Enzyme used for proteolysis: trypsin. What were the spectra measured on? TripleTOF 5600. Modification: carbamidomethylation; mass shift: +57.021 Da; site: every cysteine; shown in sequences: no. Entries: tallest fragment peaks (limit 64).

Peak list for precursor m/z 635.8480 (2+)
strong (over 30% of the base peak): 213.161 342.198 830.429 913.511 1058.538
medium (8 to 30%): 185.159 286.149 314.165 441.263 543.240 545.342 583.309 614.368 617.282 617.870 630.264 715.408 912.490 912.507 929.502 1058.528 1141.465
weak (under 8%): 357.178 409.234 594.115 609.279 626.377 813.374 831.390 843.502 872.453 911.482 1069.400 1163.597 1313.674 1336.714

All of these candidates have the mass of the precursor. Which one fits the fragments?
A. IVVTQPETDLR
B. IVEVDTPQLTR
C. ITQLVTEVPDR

Best fit: B

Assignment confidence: high
Ions assigned: 185.159 -> a2 | 213.161 -> b2 | 342.198 -> b3 | 441.263 -> b4 | 614.368 -> y5 | 715.408 -> y6 | 813.374 -> y7-17 | 830.429 -> y7 | 911.482 -> y8-18 | 912.490 -> y8-17 | 929.502 -> y8 | 1058.538 -> y9